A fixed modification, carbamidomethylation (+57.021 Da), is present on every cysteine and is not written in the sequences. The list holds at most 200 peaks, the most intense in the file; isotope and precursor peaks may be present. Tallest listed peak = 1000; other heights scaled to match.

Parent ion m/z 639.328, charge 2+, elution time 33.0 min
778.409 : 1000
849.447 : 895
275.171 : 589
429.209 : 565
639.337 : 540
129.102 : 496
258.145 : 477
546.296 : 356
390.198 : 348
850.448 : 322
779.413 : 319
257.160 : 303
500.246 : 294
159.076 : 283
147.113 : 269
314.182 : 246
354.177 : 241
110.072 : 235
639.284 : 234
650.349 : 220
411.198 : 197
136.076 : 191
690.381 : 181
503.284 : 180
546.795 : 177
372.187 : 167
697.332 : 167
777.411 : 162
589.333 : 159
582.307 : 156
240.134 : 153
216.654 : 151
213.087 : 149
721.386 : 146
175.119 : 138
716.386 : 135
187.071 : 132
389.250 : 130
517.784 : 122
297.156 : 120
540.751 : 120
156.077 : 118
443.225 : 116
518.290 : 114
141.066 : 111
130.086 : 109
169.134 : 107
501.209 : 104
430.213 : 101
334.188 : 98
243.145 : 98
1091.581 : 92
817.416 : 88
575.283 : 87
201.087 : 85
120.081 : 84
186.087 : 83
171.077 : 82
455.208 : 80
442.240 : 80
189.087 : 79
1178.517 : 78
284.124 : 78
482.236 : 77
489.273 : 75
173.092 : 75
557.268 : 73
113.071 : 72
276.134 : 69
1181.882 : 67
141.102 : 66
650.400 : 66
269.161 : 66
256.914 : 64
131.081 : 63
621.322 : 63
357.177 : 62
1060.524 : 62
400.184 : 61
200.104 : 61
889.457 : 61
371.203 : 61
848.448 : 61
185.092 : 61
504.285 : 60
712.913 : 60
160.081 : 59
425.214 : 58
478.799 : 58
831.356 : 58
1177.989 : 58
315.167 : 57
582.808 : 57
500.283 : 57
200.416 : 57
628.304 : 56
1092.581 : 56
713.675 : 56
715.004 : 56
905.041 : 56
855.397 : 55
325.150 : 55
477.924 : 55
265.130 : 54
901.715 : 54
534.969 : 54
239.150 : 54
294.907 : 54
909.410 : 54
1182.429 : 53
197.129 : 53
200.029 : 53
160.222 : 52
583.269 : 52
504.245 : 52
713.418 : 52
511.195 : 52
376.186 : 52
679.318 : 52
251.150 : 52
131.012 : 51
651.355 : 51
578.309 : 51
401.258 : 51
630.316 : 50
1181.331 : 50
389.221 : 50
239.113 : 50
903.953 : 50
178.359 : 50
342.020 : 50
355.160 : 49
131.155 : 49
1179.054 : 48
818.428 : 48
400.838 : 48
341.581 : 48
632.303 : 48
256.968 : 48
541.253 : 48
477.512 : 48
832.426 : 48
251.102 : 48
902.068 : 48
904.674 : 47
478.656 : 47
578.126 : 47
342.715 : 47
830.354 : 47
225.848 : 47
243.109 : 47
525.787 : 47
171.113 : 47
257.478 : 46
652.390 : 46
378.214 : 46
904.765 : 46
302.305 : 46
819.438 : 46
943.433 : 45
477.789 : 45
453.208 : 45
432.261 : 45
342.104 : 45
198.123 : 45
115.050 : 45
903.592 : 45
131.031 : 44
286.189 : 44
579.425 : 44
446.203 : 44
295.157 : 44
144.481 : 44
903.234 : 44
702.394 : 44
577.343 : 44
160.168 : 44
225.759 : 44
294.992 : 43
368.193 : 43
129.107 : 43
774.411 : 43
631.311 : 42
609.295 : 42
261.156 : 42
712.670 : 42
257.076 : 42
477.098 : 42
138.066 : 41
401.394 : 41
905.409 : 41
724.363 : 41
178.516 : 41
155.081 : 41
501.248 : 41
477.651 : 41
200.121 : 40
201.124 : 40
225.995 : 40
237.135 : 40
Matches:
  GEK(gg)AGAFLDQK, probability 0.99
Backbone bonds with an ion: 9 of 10
Source protein: Probable phosphate transport protein mir1 (A0A0F7SRC9)
Species: Phaffia rhodozyma
Order not shown by the fragments: G1-E2
Fragment ions: {"147.11": "y1+", "275.17": "y2+", "390.20": "y3+", "503.28": "y4+", "650.35": "y5+", "721.39": "y6+", "778.41": "y7+", "849.45": "y8+", "1091.58": "y9+", "546.30": "y9++", "187.07": "b2+", "429.21": "b3+", "500.25": "b4+", "557.27": "b5+", "628.30": "b6+", "129.10": "y1-H2O+", "130.09": "y1-NH3+", "257.16": "y2-H2O+", "258.15": "y2-NH3+", "372.19": "y3-H2O+", "832.43": "y8-NH3+", "411.20": "b3-H2O+", "482.24": "b4-H2O+", "159.08": "a2+", "200.10": "internal AGA", "276.13": "internal GAF", "286.19": "internal K(gg)A-CO", "314.18": "internal K(gg)A", "357.18": "internal LDQ", "371.20": "internal K(gg)AG", "376.19": "internal FLD", "389.22": "internal GAFL", "425.21": "internal EK(gg)A-H2O", "442.24": "internal K(gg)AGA", "443.23": "internal EK(gg)A", "504.25": "internal FLDQ", "120.08": "F immonium", "160.08": "a2+ 13C", "430.21": "b3+ 13C", "501.25": "b4+ 13C", "504.29": "y4+ 13C", "546.80": "y9++ 13C", "651.36": "y5+ 13C", "779.41": "y7+ 13C", "850.45": "y8+ 13C", "1092.58": "y9+ 13C"}

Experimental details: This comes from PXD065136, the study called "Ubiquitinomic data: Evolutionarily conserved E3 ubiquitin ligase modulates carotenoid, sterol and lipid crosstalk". Sample origin: Phaffia rhodozyma. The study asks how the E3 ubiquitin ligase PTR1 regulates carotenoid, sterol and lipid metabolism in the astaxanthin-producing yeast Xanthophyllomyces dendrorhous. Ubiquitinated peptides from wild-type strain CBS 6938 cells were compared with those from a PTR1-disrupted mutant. Proteins were extracted from 12 h cultures in urea buffer, alkylated with iodoacetamide, digested with trypsin and desalted on C18. K-ε-GG peptides were enriched by antibody. Analysis used nanoLC C18 on a Q Exactive HF-X in positive mode, DDA top20 with HCD. Conditions of this sample: strain: CBS 6938; genotype: wild type; material: cells; time: 12 h culture; extract: K-ε-GG ubiquitin remnant peptide enrichment. Proteins were subjected to digestion with trypsin. Acquired on Q Exactive HF-X with HCD.